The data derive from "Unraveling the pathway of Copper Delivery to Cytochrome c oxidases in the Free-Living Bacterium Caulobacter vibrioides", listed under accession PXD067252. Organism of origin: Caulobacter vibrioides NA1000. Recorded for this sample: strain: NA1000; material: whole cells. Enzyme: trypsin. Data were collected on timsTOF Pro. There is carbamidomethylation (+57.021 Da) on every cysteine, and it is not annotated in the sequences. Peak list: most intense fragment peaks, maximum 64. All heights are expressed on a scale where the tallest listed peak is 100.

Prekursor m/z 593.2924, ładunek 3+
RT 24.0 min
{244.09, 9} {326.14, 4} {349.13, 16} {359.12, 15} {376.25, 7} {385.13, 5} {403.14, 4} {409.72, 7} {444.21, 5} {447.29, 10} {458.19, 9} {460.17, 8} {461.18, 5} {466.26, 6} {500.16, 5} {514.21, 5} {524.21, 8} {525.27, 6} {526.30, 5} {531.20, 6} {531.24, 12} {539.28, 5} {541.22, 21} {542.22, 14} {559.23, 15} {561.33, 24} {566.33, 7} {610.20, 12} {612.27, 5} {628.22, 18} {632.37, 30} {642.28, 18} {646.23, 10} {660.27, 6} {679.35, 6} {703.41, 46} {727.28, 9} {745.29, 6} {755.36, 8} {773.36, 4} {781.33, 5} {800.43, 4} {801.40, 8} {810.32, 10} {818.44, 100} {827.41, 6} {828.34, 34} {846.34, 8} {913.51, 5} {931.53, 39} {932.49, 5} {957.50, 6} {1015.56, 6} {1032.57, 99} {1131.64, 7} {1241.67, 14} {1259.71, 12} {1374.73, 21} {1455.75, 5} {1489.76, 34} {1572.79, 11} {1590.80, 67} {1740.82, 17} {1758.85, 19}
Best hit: LDDNQDLANFAATLEK - 0.60 or something else - 0.40
Annotated peaks: 326.14 -> b3-H2O+; 458.19 -> b4+; 561.33 -> y5+; 632.37 -> y6+